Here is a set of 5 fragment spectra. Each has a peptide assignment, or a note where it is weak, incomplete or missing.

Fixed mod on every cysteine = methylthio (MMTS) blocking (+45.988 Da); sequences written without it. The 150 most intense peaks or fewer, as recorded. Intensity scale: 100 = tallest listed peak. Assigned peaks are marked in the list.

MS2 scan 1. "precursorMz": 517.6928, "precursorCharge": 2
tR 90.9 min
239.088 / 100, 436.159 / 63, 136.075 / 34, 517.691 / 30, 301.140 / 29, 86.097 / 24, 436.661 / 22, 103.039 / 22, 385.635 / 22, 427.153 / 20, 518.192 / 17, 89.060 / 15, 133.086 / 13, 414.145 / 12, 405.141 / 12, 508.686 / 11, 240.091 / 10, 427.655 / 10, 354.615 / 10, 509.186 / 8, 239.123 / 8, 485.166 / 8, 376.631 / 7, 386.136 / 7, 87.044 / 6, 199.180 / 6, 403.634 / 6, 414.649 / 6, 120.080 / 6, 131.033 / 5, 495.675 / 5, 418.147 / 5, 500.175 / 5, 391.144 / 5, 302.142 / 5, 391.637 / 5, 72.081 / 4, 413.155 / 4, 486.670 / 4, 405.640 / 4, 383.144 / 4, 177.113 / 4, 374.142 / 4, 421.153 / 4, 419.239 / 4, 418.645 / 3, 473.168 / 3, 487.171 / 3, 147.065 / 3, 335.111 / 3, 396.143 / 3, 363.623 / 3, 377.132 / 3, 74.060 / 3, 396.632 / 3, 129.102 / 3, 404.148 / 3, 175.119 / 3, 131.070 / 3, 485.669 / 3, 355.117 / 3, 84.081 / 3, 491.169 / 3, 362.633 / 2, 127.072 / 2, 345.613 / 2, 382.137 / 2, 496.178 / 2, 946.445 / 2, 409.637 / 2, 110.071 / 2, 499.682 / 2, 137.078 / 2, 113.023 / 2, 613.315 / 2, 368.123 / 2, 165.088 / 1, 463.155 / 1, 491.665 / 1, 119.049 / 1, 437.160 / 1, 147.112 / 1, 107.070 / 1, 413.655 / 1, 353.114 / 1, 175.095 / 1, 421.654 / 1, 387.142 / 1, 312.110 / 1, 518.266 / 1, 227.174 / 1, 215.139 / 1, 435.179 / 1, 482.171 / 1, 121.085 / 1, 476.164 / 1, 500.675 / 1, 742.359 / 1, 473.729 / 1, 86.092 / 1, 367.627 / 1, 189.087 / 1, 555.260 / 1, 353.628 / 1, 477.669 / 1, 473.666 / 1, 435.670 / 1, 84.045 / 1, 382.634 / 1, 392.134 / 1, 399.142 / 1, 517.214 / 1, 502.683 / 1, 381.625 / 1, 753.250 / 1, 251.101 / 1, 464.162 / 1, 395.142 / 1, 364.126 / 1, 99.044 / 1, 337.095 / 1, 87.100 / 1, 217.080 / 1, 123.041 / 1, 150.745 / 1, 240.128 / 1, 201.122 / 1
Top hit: no peptide assigned
Precursor neutral mass: 1033.371 Da

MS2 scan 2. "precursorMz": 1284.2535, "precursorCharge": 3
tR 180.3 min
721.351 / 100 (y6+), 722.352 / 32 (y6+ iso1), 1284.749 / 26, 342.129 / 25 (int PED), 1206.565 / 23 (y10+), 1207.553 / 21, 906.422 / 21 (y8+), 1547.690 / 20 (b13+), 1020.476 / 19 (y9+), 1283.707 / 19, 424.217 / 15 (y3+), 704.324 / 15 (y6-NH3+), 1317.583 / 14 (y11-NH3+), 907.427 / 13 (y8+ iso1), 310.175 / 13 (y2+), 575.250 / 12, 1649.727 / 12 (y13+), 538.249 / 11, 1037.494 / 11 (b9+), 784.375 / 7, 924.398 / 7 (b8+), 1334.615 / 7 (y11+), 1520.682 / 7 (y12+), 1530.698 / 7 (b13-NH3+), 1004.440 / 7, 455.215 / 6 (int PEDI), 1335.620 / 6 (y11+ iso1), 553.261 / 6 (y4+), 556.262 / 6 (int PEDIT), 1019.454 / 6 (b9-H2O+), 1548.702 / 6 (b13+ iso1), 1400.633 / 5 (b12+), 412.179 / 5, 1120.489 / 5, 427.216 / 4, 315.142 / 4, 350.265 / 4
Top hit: DKVSLTCMITDFFPEDITVEWQWNGQPAENYK
Conf.: fairly high, 90%
Theoretical neutral mass: 3849.7365 Da | Share of listed intensity explained: 76% | Backbone bonds with an ion: 14 of 31 | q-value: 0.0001 | Precursor neutral mass: 3849.739 Da

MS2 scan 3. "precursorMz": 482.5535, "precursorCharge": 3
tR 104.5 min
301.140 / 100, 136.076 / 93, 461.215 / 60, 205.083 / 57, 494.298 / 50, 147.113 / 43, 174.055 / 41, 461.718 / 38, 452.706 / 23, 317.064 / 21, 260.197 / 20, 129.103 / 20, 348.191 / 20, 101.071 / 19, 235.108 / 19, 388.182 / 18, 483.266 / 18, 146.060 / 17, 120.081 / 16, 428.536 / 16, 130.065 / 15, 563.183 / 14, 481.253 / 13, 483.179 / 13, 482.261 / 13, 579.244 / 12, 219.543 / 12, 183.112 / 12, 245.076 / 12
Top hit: unassigned
Precursor neutral mass: 1444.639 Da

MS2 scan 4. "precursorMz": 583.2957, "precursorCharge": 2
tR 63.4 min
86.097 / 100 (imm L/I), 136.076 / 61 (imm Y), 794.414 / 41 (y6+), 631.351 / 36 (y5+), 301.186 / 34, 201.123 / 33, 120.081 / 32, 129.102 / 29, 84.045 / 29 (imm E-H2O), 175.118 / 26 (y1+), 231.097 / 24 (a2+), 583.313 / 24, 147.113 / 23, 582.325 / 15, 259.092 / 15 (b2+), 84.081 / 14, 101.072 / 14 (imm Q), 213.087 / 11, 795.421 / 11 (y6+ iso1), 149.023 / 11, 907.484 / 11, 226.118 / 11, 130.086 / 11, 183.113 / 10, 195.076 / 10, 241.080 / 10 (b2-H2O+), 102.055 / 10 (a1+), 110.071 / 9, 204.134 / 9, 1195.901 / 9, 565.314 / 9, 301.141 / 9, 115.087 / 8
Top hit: EELYQNLTR
Conf.: fairly high, 90%
Theoretical neutral mass: 1164.5775 Da | Share of listed intensity explained: 53% | Backbone bonds with an ion: 4 of 8 | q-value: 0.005 | Taxon: Homo sapiens | Precursor neutral mass: 1164.577 Da

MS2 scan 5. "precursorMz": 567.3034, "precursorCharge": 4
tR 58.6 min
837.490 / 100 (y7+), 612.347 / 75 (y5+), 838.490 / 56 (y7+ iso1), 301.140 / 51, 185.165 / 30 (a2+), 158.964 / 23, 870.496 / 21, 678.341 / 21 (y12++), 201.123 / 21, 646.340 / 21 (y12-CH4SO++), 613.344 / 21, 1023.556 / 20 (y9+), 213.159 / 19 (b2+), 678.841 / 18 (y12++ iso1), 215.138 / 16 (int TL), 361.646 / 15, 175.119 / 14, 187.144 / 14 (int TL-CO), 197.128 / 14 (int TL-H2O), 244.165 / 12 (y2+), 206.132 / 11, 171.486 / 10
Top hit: VLAGQTLDINM[+15.9949]AGEPKPDRPK
Conf.: fairly high, 90%
Theoretical neutral mass: 2265.1787 Da | Share of listed intensity explained: 69% | Backbone bonds with an ion: 6 of 20 | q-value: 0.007 | Taxon: Homo sapiens | Precursor neutral mass: 2265.184 Da

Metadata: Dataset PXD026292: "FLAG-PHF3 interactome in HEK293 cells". Organism(s): Homo sapiens. Sample details: strain: HEK293T; material: cells (anti-FLAG immunoprecipitate); treatment: empty vector control; time: 48 h after transfection; extract: glycine eluate, trypsin digest. Proteins were cut into peptides with trypsin. Tandem mass spectra were obtained on Q Exactive by means of HCD fragmentation.